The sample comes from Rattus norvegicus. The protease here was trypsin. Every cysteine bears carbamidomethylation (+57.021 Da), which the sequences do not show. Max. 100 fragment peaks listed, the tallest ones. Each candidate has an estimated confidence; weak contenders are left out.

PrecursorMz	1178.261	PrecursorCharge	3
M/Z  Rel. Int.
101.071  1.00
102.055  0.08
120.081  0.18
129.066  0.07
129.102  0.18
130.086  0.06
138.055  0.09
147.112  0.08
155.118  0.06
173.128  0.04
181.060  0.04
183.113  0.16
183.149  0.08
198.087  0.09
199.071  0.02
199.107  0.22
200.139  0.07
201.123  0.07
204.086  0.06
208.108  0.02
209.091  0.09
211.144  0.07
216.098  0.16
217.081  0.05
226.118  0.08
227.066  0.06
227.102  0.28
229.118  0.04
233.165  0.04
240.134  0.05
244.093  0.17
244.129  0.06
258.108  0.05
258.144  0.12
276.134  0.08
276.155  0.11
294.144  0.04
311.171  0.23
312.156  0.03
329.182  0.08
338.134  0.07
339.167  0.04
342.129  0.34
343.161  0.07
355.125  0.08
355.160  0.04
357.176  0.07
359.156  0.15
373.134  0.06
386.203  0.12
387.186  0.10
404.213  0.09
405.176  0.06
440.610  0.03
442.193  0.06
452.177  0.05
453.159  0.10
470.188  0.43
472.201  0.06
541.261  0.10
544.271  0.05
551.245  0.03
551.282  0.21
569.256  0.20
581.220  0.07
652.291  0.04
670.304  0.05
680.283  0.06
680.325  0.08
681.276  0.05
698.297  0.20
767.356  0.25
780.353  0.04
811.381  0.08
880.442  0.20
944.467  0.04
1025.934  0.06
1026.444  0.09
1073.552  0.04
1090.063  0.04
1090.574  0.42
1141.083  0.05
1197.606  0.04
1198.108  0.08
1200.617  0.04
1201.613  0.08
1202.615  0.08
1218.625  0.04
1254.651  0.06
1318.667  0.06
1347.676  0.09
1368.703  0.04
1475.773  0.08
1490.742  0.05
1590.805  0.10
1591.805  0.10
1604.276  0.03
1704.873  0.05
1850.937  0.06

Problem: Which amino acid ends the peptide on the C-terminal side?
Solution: The residue is lysine (K).

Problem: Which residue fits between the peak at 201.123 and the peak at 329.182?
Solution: For a gap of 128.059, the match is glutamine (Q), with residue mass 128.059.

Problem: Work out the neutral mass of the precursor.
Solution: 3531.761 Da; that is (m/z − 1.00728) times 3.

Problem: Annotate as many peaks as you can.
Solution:
y1 147.11
y2 276.16
y3 404.21
y4 551.28
y5 680.33
y6 767.36
y7 880.44
y9 1090.57
y10 1218.63
y11 1347.68
y12 1475.77
y13 1590.81
y15 1850.94
y19^2+ 1090.06
y21^2+ 1197.61
y23^2+ 1318.67
b2 201.12
b3 329.18
b6 670.30
y1-18 129.10
y1-17 130.09
y2-18 258.14
y3-18 386.20
y3-17 387.19
y9-17 1073.55
y10-18 1200.62
y10-17 1201.61
b2-18 183.11
b3-18 311.17
b3-17 312.16
b6-18 652.29
b7-18 780.35
a2 173.13
int GSA-18 198.09
int GSA 216.10
int QVE-18 339.17
int PED 342.13
int DQV 343.16
int EDQ-18 355.13
int QPE 355.16
int QVE 357.18
int EDQ 373.13
int EFQ 405.18
int SQPE 442.19
int QPED 470.19
int EDQV 472.20
int PEDQV 569.26
int PEDQVE 698.30
immonium Q 101.07
immonium E 102.06
immonium F 120.08
y21^2+ isotope 1198.11
y10-17 isotope 1202.62
y13 isotope 1591.81

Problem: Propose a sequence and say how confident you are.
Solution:
  LSQPEDQVEINTGSALFIDKEQPILSEFQEK (0.99)

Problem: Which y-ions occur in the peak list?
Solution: y1, y2, y3, y4, y5, y6, y7, y9, y10, y11, y12, y13, y15, y19, y21 and y23.

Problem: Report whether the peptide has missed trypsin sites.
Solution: The missed-cleavage count is 1, with no cut after K20.

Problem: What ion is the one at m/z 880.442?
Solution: m/z 880.442 is due to y7, that is, the last 7 residues (LSEFQEK), charge 1+.